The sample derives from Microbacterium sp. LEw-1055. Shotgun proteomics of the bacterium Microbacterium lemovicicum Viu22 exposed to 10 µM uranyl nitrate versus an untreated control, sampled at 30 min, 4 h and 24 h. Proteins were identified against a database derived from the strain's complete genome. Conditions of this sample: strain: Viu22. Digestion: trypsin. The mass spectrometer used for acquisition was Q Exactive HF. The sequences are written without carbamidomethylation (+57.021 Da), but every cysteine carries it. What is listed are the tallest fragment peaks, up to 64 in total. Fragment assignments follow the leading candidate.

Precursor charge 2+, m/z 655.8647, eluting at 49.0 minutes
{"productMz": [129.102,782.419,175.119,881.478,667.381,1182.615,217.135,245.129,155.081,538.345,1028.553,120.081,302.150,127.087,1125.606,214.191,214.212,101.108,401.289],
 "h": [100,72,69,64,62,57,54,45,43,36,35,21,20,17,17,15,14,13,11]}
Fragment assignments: y1 +R 175.12; y3 +LL 401.29; y4 +H 538.35; y5 +E 667.38; y6 +D 782.42; y7 +V 881.48; y8 +F 1028.55; y9 +P 1125.61; y10 +G 1182.62; a1 101.11; int. GP-CO 127.09; int. GP 155.08; int. PF-CO 217.14; int. PF 245.13; int. GPF 302.15; immonium F 120.08
Interpretation: KGPFVDEHLLR [0.99]
Mods: none | Theoretical neutral mass: 1309.7143 Da | Error: +0.4 ppm | Intensity explained: 83% | From protein: Small ribosomal subunit protein uS19 (rpsS, A0A147EWT3) | Observed mass: 1309.715 Da | Order not fixed by the main ion series: none